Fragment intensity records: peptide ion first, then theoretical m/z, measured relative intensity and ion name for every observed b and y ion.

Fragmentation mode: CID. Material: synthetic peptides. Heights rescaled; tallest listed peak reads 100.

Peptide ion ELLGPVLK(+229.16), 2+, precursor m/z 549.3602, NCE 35
- 243.13: 15 (b2)
- 343.24: 49 (y4^2)
- 356.22: 9 (b3)
- 371.75: 33 (y5^2)
- 376.28: 82 (y1)
- 413.24: 13 (b4)
- 428.30: 100 (y6^2)
- 484.84: 5 (y7^2)
- 489.36: 85 (y2)
- 510.29: 2 (b5)
- 588.43: 6 (y3)
- 609.36: 12 (b6)
- 685.48: 68 (y4)
- 722.44: 21 (b7)
- 742.50: 62 (y5)
- 855.59: 5 (y6)
- 968.67: 1 (y7)

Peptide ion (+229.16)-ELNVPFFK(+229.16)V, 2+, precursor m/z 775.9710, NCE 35
- 359.21: 15 (b1)
- 433.77: 1 (y5^2)
- 472.30: 7 (b2)
- 475.34: 29 (y2)
- 483.30: 2 (y6^2)
- 586.34: 45 (b3)
- 596.87: 3 (y8^2)
- 622.41: 8 (y3)
- 685.41: 65 (b4)
- 717.43: 80 (b8^2)
- 769.48: 2 (y4)
- 866.53: 100 (y5)
- 929.53: 5 (b6)
- 965.60: 12 (y6)
- 1076.60: 6 (b7)
- 1079.65: 16 (y7)
- 1192.73: 13 (y8)

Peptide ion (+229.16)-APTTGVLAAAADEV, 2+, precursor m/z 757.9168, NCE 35
- 247.13: 2 (y2)
- 301.21: 30 (b1)
- 362.16: 2 (y3)
- 398.26: 2 (b2)
- 433.19: 19 (y4)
- 499.31: 9 (b3)
- 504.23: 42 (y5)
- 575.27: 26 (y6)
- 600.36: 7 (b4)
- 646.30: 23 (y7)
- 657.38: 19 (b5)
- 858.46: 5 (y9)
- 869.53: 49 (b7)
- 915.48: 5 (y10)
- 940.57: 65 (b8)
- 1011.60: 100 (b9)
- 1016.53: 5 (y11)
- 1082.64: 51 (b10)
- 1153.68: 16 (b11)
- 1214.63: 26 (y13)
- 1268.70: 12 (b12)

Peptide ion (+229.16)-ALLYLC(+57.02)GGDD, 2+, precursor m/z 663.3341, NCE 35
- 249.07: 7 (y2)
- 301.21: 3 (b1)
- 306.09: 2 (y3)
- 363.11: 22 (y4)
- 414.29: 8 (b2)
- 523.15: 64 (y5)
- 527.38: 43 (b3)
- 636.23: 44 (y6)
- 690.44: 56 (b4)
- 799.29: 32 (y7)
- 803.52: 100 (b5)
- 912.38: 6 (y8)
- 963.55: 56 (b6)
- 1020.57: 8 (b7)
- 1025.46: 2 (y9)
- 1077.60: 9 (b8)

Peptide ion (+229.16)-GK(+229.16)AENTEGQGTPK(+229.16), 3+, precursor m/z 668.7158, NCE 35
- 237.17: 2 (y2^2)
- 287.69: 2 (y3^2)
- 316.20: 2 (y4^2)
- 358.25: 2 (b3^2)
- 376.28: 16 (y1)
- 408.74: 4 (y6^2)
- 422.77: 20 (b4^2)
- 473.33: 100 (y2)
- 479.79: 21 (b5^2)
- 530.31: 21 (b6^2)
- 574.38: 13 (y3)
- 580.81: 18 (y9^2)
- 594.83: 78 (b7^2)
- 623.35: 31 (b8^2)
- 631.40: 56 (y4)
- 644.45: 5 (b2)
- 645.33: 5 (y10^2)
- 687.37: 55 (b9^2)
- 715.49: 31 (b3)
- 759.46: 8 (y5)
- 766.41: 74 (b11^2)
- 814.94: 3 (b12^2)
- 816.48: 33 (y6)
- 844.53: 5 (b4)
- 859.48: 4 (y12^2)
- 945.52: 9 (y7)
- 958.57: 5 (b5)
- 1046.57: 4 (y8)
- 1059.62: 2 (b6)
- 1160.61: 7 (y9)
- 1188.66: 5 (b7)
- 1245.68: 4 (b8)
- 1289.65: 1 (y10)
- 1373.74: 2 (b9)
- 1531.81: 3 (b11)

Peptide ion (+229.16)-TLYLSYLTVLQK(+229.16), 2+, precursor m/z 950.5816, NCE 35
- 331.22: 18 (b1)
- 376.28: 28 (y1)
- 444.30: 39 (b2)
- 504.33: 28 (y2)
- 547.34: 3 (y7^2)
- 590.86: 3 (y8^2)
- 607.37: 91 (b3)
- 617.42: 61 (y3)
- 716.49: 33 (y4)
- 720.45: 68 (b4)
- 785.48: 5 (y11^2)
- 807.48: 79 (b5)
- 817.53: 67 (y5)
- 930.62: 64 (y6)
- 970.54: 33 (b6)
- 1083.63: 49 (b7)
- 1093.68: 66 (y7)
- 1180.71: 100 (y8)
- 1184.68: 20 (b8)
- 1283.74: 18 (b9)
- 1293.80: 45 (y9)
- 1396.83: 16 (b10)
- 1456.86: 37 (y10)
- 1524.89: 14 (b11)
- 1569.95: 12 (y11)

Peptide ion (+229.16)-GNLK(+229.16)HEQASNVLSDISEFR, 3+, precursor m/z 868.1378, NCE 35
- 287.19: 1 (b1)
- 322.19: 19 (y2)
- 401.23: 4 (b2)
- 436.29: 8 (b4^2)
- 451.23: 1 (y3)
- 483.75: 3 (y8^2)
- 504.82: 15 (b5^2)
- 514.32: 4 (b3)
- 538.26: 5 (y4)
- 569.34: 32 (b6^2)
- 590.30: 2 (y10^2)
- 633.37: 31 (b7^2)
- 633.82: 14 (y11^2)
- 651.35: 64 (y5)
- 668.89: 25 (b8^2)
- 712.41: 11 (b9^2)
- 733.37: 2 (y13^2)
- 766.37: 16 (y6)
- 769.43: 70 (b10^2)
- 797.89: 3 (y14^2)
- 818.96: 37 (b11^2)
- 853.41: 19 (y7)
- 871.58: 5 (b4)
- 875.50: 13 (b12^2)
- 919.02: 4 (b13^2)
- 966.49: 26 (y8)
- 976.53: 100 (b14^2)
- 1008.64: 4 (b5)
- 1033.08: 14 (b15^2)
- 1045.05: 4 (y16^2)
- 1065.56: 9 (y9)
- 1076.59: 6 (b16^2)
- 1101.59: 5 (y17^2)
- 1137.68: 5 (b6)
- 1141.11: 21 (b17^2)
- 1158.61: 4 (y18^2)
- 1179.60: 10 (y10)
- 1214.65: 23 (b18^2)
- 1265.74: 2 (b7)
- 1266.63: 14 (y11)
- 1336.77: 1 (b8)
- 1337.67: 11 (y12)
- 1465.73: 10 (y13)
- 1594.77: 4 (y14)
- 1731.83: 3 (y15)

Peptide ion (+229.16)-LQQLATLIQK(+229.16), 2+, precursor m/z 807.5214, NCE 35
- 343.25: 42 (b1)
- 376.28: 50 (y1)
- 471.31: 45 (b2)
- 504.33: 81 (y2)
- 572.37: 3 (y8^2)
- 599.37: 78 (b3)
- 617.42: 77 (y3)
- 712.46: 85 (b4)
- 730.50: 57 (y4)
- 783.49: 72 (b5)
- 831.55: 70 (y5)
- 884.54: 55 (b6)
- 902.59: 100 (y6)
- 997.62: 51 (b7)
- 1015.67: 48 (y7)
- 1110.71: 71 (b8)
- 1143.73: 41 (y8)
- 1238.77: 30 (b9)
- 1271.79: 52 (y9)

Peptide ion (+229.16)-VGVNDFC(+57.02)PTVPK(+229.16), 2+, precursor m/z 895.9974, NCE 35
- 329.24: 3 (b1)
- 376.28: 6 (y1)
- 386.26: 4 (b2)
- 473.33: 100 (y2)
- 485.33: 5 (b3)
- 572.40: 4 (y3)
- 599.37: 4 (b4)
- 673.44: 1 (y4)
- 714.40: 47 (b5)
- 770.50: 27 (y5)
- 861.47: 13 (b6)
- 930.53: 9 (y6)
- 1021.50: 29 (b7)
- 1077.60: 25 (y7)
- 1192.62: 3 (y8)
- 1219.60: 13 (b9)
- 1306.67: 7 (y9)
- 1318.67: 66 (b10)
- 1462.76: 7 (y11)